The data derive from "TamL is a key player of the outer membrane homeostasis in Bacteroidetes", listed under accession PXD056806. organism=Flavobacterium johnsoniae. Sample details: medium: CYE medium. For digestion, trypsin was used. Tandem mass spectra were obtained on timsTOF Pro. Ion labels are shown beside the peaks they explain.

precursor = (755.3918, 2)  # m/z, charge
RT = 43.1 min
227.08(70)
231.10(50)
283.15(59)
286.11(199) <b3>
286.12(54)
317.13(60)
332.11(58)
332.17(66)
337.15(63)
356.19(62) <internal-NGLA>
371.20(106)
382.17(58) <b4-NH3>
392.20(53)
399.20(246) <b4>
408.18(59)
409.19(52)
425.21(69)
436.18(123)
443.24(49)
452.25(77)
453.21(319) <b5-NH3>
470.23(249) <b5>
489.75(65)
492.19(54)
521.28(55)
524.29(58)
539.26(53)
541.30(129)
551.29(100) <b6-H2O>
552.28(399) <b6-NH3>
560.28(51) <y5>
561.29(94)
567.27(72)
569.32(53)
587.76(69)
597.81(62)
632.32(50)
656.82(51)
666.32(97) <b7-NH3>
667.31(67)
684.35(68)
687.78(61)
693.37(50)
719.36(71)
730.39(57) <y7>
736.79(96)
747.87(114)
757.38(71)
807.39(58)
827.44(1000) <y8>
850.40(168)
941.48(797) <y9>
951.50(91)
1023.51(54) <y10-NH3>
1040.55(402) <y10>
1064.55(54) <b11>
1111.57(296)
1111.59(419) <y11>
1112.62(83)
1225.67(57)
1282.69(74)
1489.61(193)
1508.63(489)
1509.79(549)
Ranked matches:
#1 NNGLAVNPAVNDVGR (almost certain)
Mods: none
Elemental formula: C62H104N22O22
Error: -0.3 ppm
Cleavages seen: 8 of 14
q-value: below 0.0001
Species: Flavobacterium johnsoniae
Neutral mass: 1508.769 Da
Order not shown by the fragments: N1-G3, A9-V10, D12-R15